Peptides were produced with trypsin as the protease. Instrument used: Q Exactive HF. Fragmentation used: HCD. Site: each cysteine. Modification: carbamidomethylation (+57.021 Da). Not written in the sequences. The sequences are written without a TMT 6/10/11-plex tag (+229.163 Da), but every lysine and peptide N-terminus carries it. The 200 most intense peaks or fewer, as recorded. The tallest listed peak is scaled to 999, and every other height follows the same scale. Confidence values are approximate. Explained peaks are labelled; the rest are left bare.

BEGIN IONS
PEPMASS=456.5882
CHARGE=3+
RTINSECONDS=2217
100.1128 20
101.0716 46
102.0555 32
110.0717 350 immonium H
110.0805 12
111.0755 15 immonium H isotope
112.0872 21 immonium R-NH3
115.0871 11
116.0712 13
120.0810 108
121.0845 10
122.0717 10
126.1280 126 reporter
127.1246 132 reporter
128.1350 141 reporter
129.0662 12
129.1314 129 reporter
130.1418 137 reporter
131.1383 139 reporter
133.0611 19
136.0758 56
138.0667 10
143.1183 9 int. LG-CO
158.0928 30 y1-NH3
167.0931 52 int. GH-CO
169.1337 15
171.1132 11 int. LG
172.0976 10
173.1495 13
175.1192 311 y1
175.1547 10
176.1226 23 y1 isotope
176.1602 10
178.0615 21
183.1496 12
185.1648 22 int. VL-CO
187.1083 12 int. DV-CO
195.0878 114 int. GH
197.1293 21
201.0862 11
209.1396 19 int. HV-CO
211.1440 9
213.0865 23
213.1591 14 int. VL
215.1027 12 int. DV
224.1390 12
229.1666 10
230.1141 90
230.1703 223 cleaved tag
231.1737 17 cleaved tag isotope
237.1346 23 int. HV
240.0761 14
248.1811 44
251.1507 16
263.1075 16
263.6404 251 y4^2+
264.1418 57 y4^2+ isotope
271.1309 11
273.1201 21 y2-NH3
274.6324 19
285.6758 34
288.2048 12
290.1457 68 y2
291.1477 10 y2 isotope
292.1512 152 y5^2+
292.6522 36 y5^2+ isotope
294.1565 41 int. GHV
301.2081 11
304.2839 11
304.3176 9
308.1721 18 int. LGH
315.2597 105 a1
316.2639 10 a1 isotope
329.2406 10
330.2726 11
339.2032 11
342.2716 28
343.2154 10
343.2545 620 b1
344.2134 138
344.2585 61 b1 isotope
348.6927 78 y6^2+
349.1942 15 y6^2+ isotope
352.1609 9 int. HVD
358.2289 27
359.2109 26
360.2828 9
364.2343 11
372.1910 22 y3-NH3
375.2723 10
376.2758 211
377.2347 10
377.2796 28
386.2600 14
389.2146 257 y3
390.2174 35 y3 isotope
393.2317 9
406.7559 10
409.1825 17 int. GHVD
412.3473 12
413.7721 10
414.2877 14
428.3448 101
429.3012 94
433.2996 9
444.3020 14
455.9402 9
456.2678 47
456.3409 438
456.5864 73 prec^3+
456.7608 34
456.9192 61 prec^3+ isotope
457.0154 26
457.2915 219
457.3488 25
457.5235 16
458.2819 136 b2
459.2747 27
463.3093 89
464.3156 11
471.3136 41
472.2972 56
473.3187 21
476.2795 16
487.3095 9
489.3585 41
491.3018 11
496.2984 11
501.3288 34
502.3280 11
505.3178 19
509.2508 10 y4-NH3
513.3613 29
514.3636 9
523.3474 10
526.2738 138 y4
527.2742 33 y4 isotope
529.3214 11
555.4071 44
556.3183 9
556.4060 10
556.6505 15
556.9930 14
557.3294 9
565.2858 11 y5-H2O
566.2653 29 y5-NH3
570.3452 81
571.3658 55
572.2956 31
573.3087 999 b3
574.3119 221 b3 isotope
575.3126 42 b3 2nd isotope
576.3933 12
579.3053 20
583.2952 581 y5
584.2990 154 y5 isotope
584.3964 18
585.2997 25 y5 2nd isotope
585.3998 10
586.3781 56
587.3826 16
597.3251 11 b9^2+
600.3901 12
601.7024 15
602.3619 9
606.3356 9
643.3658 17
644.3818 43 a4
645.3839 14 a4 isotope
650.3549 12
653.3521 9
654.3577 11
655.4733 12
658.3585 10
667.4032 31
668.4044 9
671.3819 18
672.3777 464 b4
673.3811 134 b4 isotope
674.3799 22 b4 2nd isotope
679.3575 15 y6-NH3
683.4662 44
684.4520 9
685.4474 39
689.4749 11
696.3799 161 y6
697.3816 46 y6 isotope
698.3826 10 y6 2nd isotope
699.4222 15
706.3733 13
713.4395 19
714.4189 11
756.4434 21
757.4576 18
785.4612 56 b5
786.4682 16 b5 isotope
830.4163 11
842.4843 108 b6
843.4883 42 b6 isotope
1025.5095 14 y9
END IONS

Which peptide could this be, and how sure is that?
1. LDDVLGHVDR, near certain, 99%

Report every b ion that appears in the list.
b1, b2, b3, b4, b5, b6 and b9.

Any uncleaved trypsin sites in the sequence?
Zero.